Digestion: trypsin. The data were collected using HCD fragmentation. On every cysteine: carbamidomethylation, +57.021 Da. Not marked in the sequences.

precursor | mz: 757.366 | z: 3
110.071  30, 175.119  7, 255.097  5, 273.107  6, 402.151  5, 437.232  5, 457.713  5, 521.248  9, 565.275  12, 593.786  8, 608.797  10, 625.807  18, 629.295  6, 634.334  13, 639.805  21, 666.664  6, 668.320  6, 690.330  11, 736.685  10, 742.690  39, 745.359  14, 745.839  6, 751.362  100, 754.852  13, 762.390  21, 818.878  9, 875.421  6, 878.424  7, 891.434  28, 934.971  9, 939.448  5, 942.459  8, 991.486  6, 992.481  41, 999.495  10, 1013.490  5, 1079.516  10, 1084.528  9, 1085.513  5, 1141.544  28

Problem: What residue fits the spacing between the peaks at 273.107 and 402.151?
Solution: Delta = 129.044; match: glutamate (E) (residue mass 129.043).

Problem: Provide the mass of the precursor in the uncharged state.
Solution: Applying (m/z − 1.00728) × 3 yields 2269.076 Da.

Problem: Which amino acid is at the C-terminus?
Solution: Arginine, written R.

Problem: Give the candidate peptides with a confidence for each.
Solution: (+42.01)-TEELNREVAGHTEQLQMSR (confidence 99%)

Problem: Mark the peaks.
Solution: 110.071 -> Imm-H; 175.119 -> y1; 255.097 -> b2-H2O; 273.107 -> b2; 402.151 -> b3; 457.713 -> b7^2; 521.248 -> y4; 565.275 -> y9^2; 593.786 -> y10^2; 629.295 -> y11^2; 634.334 -> y5; 639.805 -> b11^2; 666.664 -> y17^3; 690.330 -> b12^2; 745.359 -> y6-NH3; 745.839 -> b13-H2O^2; 751.362 -> precursor-H2O^3; 754.852 -> b13^2; 762.390 -> y6; 818.878 -> b14^2; 875.421 -> b15^2; 878.424 -> y15^2; 891.434 -> y7; 934.971 -> y16^2; 939.448 -> b16^2; 992.481 -> y8; 999.495 -> y17^2; 1013.490 -> b8; 1084.528 -> b9; 1141.544 -> b10